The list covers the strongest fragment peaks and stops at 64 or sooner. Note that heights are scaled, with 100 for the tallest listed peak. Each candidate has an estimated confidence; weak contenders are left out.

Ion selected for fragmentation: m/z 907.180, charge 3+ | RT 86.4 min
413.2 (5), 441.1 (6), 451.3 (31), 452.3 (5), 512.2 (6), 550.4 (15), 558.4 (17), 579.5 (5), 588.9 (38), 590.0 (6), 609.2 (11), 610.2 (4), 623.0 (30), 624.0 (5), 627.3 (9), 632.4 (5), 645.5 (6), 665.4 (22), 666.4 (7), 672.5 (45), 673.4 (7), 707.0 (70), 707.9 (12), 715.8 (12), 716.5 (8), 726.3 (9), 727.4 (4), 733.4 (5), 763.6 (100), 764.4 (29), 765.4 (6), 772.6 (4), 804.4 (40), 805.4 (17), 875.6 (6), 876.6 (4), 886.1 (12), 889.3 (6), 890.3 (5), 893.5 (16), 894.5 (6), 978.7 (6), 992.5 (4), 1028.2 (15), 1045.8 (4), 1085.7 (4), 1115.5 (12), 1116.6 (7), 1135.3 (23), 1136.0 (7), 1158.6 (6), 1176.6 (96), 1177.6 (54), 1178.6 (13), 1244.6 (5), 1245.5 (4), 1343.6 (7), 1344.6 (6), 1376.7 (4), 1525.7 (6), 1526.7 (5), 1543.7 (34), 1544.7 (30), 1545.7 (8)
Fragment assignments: y1 (451.3), y1 iso1 (452.3), y2 (550.4), b8(2+) (558.4), y8(2+) (588.9), b9(2+) (623.0), b3 (632.4), y9(2+) (645.5), y3 (665.4), y3 iso1 (666.4), b10(2+) (672.5), b11-H2O(2+) (707.0), b11(2+) (715.8), b4 (733.4), b12-H2O(2+) (763.6), y4 (764.4), y4 iso1 (765.4), b12(2+) (772.6), b5 (804.4), b5 iso1 (805.4), y5 (893.5), y5 iso1 (894.5), b16(2+) (978.7), y6 (992.5), b17(2+) (1028.2), b8 (1115.5), b8 iso1 (1116.6), b19(2+) (1135.3), y8 (1176.6), y8 iso1 (1177.6), b9 (1244.6), b9 iso1 (1245.5), b10 (1343.6), b10 iso1 (1344.6), y10 (1376.7), b12 (1543.7), b12 iso1 (1544.7)
Assignment: (tmtpro)-VEVTAPDVEVSLPSVEVDVK(tmtpro)
How sure: very strong
Runners-up: none
Mods: a TMTpro tag on the N-terminus and a TMTpro tag on K20 | Molecular formula: C109[13C]14H205N23[15N]4O40 | Theoretical neutral mass: 2718.5188 Da | Share of listed intensity explained: 82% | Bond coverage: 14 of 19 | Source protein: Protein AHNAK2 (AHNAK2, Q8IVF2) | Residues: 2270-2289 | Measured neutral mass: 2718.518 Da | Order not fixed by the main ion series: V1-V3, P6-V8, P13-S14

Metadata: Material from Homo sapiens was analysed. Recorded for this sample: material: retina (macular punch inferior to fovea); mixed in multiplex: post-mortem interval 12 h and 18 h, 7 donors; fraction: high pH fraction 25% acetonitrile. Digestion protease: trypsin. Precursors were fragmented using CID; instrument: Orbitrap Eclipse. MS2 resolution: low (0.5 m/z tolerance).